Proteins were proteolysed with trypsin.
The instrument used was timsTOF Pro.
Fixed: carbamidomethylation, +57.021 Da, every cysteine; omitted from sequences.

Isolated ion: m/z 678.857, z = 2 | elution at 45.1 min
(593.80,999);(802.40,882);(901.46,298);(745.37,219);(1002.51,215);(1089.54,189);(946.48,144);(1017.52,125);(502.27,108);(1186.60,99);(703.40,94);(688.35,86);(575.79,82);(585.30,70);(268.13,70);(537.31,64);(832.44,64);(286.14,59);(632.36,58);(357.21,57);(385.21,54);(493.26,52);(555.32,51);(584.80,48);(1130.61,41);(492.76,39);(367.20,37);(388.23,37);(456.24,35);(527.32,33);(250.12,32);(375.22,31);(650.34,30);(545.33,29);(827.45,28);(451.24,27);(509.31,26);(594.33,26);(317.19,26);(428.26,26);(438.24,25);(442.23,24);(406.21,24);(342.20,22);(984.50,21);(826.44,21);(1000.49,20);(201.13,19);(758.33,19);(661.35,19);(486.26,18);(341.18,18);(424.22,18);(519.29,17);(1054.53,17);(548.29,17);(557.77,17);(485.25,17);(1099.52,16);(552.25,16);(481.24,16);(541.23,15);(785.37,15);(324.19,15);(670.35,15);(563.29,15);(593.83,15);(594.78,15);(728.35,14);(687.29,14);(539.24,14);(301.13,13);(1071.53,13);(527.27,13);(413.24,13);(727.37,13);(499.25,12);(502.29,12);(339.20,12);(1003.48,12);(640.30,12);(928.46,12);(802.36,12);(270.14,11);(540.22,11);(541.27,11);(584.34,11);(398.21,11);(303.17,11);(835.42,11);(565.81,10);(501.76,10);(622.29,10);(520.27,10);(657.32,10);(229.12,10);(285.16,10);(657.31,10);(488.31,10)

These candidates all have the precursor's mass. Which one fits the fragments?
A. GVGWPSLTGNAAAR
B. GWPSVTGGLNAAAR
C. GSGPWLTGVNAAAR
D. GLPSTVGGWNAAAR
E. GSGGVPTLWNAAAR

Select D (GLPSTVGGWNAAAR).

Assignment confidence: 0.99
Annotated peaks: y3 at 317.19, y4 at 388.23, y5 at 502.27, y6 at 688.35, y7 at 745.37, y8 at 802.40, y9 at 901.46, y9 2+ at 451.24, y10 at 1002.51, y10 2+ at 501.76, y11 at 1089.54, y12 at 1186.60, y12 2+ at 593.80, y13 2+ at 650.34, b5 at 456.24, b6 at 555.32, y5-NH3 at 485.25, y7-NH3 at 728.35, y8-NH3 at 785.37, y10-H2O at 984.50, y10-H2O 2+ at 492.76, y11-H2O at 1071.53, y12-H2O 2+ at 584.80, b5-H2O at 438.24, b6-H2O at 537.31, a6 at 527.32, p-NH3 2+ at 670.35, TV internal at 201.13, PST-H2O internal at 268.13, PST internal at 286.14, PSTV internal at 385.21, PSTVG internal at 442.23, PSTVGG internal at 499.25